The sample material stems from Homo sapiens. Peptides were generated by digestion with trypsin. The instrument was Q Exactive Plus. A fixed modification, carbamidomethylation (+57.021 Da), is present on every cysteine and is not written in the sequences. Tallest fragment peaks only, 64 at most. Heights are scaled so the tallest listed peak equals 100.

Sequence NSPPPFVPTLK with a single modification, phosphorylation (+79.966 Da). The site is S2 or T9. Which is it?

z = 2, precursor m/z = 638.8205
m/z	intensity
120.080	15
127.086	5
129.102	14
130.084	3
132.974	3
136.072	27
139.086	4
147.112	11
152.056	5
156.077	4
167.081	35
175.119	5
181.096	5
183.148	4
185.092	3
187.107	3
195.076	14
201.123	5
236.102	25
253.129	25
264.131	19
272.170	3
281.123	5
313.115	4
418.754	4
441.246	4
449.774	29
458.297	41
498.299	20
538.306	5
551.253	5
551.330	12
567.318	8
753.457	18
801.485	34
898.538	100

For y4 at 458.297, y7 at 801.485 and y8 at 898.538, S2 gives a match and placement on T9 gives none. Result: site S2, NS[+79.9663]PPPFVPTLK.

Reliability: 0.99
Matched peaks: 120.08: imm F; 129.10: y1-H2O; 130.08: y1-NH3; 147.11: y1; 281.12: b3-H3PO4; 441.25: internal PPFV; 449.77: y8^2; 458.30: y4; 498.30: y9^2; 801.49: y7; 898.54: y8